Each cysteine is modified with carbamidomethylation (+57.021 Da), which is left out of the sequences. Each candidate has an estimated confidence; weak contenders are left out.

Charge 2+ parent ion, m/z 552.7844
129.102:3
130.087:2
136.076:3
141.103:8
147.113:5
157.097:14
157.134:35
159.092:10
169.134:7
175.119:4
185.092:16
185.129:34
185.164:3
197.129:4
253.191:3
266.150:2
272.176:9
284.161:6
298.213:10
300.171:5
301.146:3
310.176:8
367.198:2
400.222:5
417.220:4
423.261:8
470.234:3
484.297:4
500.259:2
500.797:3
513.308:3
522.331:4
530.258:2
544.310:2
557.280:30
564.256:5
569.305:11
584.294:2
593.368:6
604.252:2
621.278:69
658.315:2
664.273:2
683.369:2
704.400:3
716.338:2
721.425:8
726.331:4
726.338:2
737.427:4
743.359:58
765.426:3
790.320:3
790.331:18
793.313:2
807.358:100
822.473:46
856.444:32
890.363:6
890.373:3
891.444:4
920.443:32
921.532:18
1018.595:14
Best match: AIIWGM[Oxidation]QNR
Confidence in the match: confident, 99%
Not ruled out: n/a
Calculated mass: 1103.5546 Da
Measured neutral mass: 1103.554 Da
Stretches of unproven order: A1-I2, Q7-N8
Fragment ions:
157.134  a2
159.092  immonium W
175.119  y1
185.129  b2
272.176  internal-IW-28
298.213  b3
300.171  internal-IW
417.220  y3
484.297  b4
500.259  y4-64
557.280  y5-64
564.256  y4
604.252  y5-17
621.278  y5
743.359  y6-64
790.331  y6-17
807.358  y6
856.444  y7-64
920.443  y7

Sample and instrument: The study's record names Spodoptera frugiperda and Trichoplusia ni. Experimental condition: strain: High Five; material: cells; extract: tryptic peptides, high pH reversed-phase prefractionated; method: MaxQuant Andromeda peak list, HCD FTMS. Digest: trypsin. Fragment peaks have been charge-reduced to 1+ wherever their charge could be determined.